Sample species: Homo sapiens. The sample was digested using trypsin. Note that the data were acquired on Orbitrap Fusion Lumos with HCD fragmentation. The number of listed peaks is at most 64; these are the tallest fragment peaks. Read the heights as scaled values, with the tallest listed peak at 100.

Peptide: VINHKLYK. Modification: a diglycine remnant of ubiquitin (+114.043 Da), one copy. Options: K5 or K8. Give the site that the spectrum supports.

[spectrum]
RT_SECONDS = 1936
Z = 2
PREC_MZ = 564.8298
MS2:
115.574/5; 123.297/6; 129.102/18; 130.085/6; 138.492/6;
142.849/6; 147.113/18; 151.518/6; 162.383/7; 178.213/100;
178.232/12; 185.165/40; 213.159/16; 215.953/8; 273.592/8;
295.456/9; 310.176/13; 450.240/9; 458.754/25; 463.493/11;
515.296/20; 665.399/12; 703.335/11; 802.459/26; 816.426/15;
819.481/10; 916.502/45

Evidence: y1 at 147.113 and b6 at 819.481. Fits K5. Does not fit K8. VINHK[GG]LYK, with K5 as the site.

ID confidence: 99%
Ions assigned:
147.11  y1
310.18  y2
665.40  y4
802.46  y5
916.50  y6
458.75  y6^2+
515.30  y7^2+
213.16  b2
819.48  b6
129.10  y1-H2O
130.09  y1-NH3
450.24  y6-NH3^2+
185.17  a2